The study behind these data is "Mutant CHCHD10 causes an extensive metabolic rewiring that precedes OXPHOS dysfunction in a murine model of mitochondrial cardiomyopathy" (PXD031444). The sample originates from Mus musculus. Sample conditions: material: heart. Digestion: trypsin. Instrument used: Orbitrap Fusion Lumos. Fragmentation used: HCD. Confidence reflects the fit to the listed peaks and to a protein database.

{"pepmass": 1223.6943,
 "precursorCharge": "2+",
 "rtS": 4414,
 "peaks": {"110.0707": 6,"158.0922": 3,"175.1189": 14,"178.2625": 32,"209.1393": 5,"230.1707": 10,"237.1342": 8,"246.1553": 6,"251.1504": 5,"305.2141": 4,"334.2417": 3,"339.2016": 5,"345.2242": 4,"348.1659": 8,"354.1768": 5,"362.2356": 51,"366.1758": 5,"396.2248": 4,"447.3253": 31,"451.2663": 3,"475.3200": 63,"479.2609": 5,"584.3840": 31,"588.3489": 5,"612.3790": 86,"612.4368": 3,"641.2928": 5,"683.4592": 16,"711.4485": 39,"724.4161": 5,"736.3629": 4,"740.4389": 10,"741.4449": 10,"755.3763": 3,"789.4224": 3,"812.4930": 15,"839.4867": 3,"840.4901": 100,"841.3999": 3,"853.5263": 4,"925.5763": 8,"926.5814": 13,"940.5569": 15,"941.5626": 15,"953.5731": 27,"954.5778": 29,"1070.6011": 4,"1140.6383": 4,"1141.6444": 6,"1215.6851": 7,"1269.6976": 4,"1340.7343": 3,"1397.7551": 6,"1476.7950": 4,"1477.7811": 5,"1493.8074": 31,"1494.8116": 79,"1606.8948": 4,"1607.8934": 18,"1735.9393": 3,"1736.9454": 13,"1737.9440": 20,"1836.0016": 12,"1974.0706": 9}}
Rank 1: [TMTpro]-GIHVEIPGAQAESLGPLQVAR
Confidence: near certain
Alternatives: -
Calculated monoisotopic mass: 2445.3664 Da | Mass error: +3.1 ppm | Share of listed intensity explained: 68% | Bonds covered: 13 of 20 | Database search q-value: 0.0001 | Neutral mass: 2445.374 Da | Order not fixed by the main ion series: P7-Q10, A11-E12, G15-Q18
Interpreted peaks:
m/z 175.1189: y1 +R
m/z 246.1553: y2 +A
m/z 345.2242: y3 +V
m/z 740.4389: y7
m/z 853.5263: y8 +L
m/z 940.5569: y9 +S
m/z 1140.6383: y11 +AE
m/z 1493.8074: y15
m/z 1606.8948: y16 +I
m/z 1735.9393: y17 +E
m/z 362.2356: b1 +[TMTpro]-G
m/z 475.3200: b2 +I
m/z 612.3790: b3 +H
m/z 711.4485: b4 +V
m/z 840.4901: b5 +E
m/z 953.5731: b6 +I
m/z 158.0922: y1-NH3
m/z 334.2417: a1
m/z 447.3253: a2
m/z 584.3840: a3
m/z 812.4930: a5
m/z 925.5763: a6
m/z 209.1393: int(HV-CO)
m/z 237.1342: int(HV)
m/z 251.1504: int(IH)
m/z 339.2016: int(PLQ)
m/z 348.1659: int(HVE-H2O)
m/z 354.1768: int(PGAQ)
m/z 366.1758: int(HVE)
m/z 396.2248: int(GPLQ)
m/z 479.2609: int(IHVE)
m/z 110.0707: imm(H)
m/z 305.2141: intact tag
m/z 941.5626: y9 isotope
m/z 954.5778: b6 isotope